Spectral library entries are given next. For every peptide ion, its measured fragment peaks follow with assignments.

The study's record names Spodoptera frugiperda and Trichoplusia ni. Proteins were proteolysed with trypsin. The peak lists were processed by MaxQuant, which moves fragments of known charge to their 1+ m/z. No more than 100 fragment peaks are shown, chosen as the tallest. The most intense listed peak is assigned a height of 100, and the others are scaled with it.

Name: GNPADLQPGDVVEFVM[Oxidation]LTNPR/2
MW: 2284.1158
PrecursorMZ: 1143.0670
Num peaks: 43
124.384 1
129.195 1
162.890 1
169.097 2
178.235 7
189.737 1
221.092 2
269.126 2 b3
272.171 3 y2
284.125 23 int(PAD)
340.162 2 b4
369.216 2
386.214 2 y3
397.209 3 int(PADL)
414.234 2
417.675 2
438.167 2 b5-NH3
455.185 3 b5
525.267 14 int(PADLQ)
551.250 3 b6-NH3
568.273 8 b6
747.386 2 y6
929.523 2 y8-CH4SO
993.526 3 y8
1122.550 3 y9
1123.570 3
1157.635 6 y10-CH4SO
1256.725 2
1320.657 2
1428.737 2
1492.730 2 y13
1502.441 2
1525.800 100 y14-CH4SO
1589.811 38 y14
1590.793 48
1637.831 2
1654.873 3
1701.874 3
1717.833 2 y15
1719.877 3
1767.960 2
1882.007 2
1989.754 3
Chance of being right: 0.99

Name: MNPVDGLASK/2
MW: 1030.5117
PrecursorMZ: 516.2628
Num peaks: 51
120.081 1
129.103 5 y1-H2O
132.970 1
136.076 5
147.113 3 y1
157.133 5
169.134 9 int(PV-CO)
175.087 1
175.119 3
187.108 2
187.145 5
189.086 1
197.129 6 int(PV)
201.070 13
215.139 5
223.128 1
224.190 1
226.154 3
229.065 11 b2-NH3
234.146 4 y2
246.091 15 b2
266.148 2
282.144 2
284.161 3
302.136 3
305.183 6 y3
312.155 3 int(PVD)
319.205 2
341.220 19
367.234 7
395.229 6
403.185 5
433.718 5
454.271 2
457.742 3
460.721 4
475.290 8 y5
482.254 2
507.753 2 prec-NH3++
553.304 4
566.369 11
590.317 21 y6
601.374 2
630.334 2
637.404 19
689.384 11 y7
730.407 5
786.436 100 y8
846.403 2
900.476 2 y9
981.359 2
Chance of being right: 0.99